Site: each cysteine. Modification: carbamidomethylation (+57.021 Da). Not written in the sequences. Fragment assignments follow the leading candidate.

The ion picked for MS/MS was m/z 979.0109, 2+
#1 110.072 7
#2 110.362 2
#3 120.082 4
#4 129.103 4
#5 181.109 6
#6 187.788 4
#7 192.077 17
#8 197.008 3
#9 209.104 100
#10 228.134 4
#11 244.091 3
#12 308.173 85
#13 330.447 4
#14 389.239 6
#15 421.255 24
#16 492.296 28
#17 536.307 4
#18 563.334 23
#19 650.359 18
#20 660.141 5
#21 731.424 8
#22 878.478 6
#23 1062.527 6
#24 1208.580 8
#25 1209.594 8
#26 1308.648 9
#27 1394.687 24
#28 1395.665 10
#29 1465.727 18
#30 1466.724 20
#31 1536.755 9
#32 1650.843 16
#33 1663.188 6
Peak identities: y(3) = 389.24, y(4) = 536.31, y(10) = 1208.58, y(12) = 1394.69, y(13) = 1465.73, y(14) = 1536.76, b(2) = 209.10, b(3) = 308.17, b(4) = 421.26, b(5) = 492.30, b(6) = 563.33, b(7) = 650.36, b(9) = 878.48, y(1)-18 = 129.10, y(9)-17 = 1062.53, b(8)-18 = 731.42, a(2) = 181.11, int(EN) = 244.09, H immonium = 110.07, F immonium = 120.08, y(10) M+1 = 1209.59, y(13) M+1 = 1466.72
Suggested sequence: AHVLAASVEQATENFLEK
Confidence in the match: favoured
Also possible: AHVLAASVEQATQN(deam)FLEK (outside chance); AHVLAASVEQATQ(deam)NFLEK (outside chance)

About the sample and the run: Sample origin: Homo sapiens. Sample details: strain: HEK293T; material: cells; method: Q Exactive, data-dependent MS/MS. Proteolysis was carried out with trypsin. Fragmentation was done with HCD.